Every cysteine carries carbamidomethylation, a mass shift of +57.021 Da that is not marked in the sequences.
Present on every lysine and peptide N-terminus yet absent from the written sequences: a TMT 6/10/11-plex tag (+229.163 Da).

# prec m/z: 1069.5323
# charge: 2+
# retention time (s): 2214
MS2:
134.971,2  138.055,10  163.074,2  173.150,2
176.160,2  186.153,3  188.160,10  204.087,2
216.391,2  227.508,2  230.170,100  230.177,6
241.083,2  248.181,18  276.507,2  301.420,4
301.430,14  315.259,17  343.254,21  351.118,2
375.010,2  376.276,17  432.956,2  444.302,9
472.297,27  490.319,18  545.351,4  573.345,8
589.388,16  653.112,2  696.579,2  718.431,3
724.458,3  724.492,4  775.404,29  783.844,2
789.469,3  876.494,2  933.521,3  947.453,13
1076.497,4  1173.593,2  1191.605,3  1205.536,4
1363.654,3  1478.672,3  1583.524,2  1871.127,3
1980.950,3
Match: LETSDGDEEGSAEVNK
ID confidence: firm
Mods: only the fixed ones
Molecular formula: C82[13C]8H146N20[15N]2O37
Mass error: +3.4 ppm
Matched intensity: 74%
Bond coverage: 14 of 15
Protein's organism: Mus musculus
Measured neutral mass: 2137.050 Da
Order not shown by the fragments: G6-D7
Assigned peaks:
y1	376.276
y2	490.319
y3	589.388
y4	718.431
y5	789.469
y6	876.494
y7	933.521
y9	1191.605
y11	1363.654
y12	1478.672
b1	343.254
b2	472.297
b3	573.345
b5	775.404
b7	947.453
b8	1076.497
b9	1205.536
y9-H2O	1173.593
a1	315.259
a2	444.302
a3	545.351
cleaved tag	230.170

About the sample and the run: Species of origin: Mus musculus. Recorded for this sample: run type: fraction series; material: hippocampus; time: 12 months of age; extract: RIPA-insoluble fraction (8 M urea, 2% SDS); tmt mix: wild type and N40K transgenic; fraction: 15. The proteins had been digested by trypsin. Precursors were fragmented using HCD; instrument: Q Exactive HF.